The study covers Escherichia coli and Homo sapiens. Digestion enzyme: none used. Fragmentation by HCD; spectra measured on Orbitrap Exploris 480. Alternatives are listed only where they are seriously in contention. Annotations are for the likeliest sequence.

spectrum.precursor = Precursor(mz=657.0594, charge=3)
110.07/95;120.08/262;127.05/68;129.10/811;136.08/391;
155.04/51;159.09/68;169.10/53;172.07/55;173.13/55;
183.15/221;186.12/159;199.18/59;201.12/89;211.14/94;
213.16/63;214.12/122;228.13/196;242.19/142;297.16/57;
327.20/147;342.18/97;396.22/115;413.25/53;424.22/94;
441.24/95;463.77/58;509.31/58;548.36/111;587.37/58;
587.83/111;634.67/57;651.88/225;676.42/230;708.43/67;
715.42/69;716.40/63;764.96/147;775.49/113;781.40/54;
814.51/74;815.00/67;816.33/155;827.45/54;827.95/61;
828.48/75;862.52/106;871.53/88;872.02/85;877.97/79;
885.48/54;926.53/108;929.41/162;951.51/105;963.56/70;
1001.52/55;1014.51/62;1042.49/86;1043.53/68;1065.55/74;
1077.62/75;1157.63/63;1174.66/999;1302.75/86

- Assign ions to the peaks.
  {"y4": 548.36, "y5": 676.42, "y6": 775.49, "y7": 862.52, "y8": 963.56, "y9": 1077.62, "y10": 1174.66, "y10^2": 587.83, "y11": 1302.75, "y11^2": 651.88, "y12^2": 708.43, "y13^2": 764.96, "y14^2": 814.51, "y15^2": 871.53, "b3": 228.13, "b4": 342.18, "b5": 441.24, "y10-NH3": 1157.63, "b5-NH3": 424.22, "a5": 413.25, "internal-NV-CO": 186.12, "internal-VL": 213.16, "internal-NV": 214.12, "internal-LK": 242.19, "internal-INV": 327.20, "imm F": 120.08}

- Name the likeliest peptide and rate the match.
  - GGINVLLKPNTSVQFLRL, probability 0.99

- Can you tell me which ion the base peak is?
  m/z 1174.66, ion y10, the last 10 residues (PNTSVQFLRL), charge 1+.

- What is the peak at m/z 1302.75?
  That's y11 at m/z 1302.75, in other words the last 11 residues (KPNTSVQFLRL), charge 1+.

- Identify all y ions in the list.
  y4, y5, y6, y7, y8, y9, y10, y11, y12, y13, y14 and y15.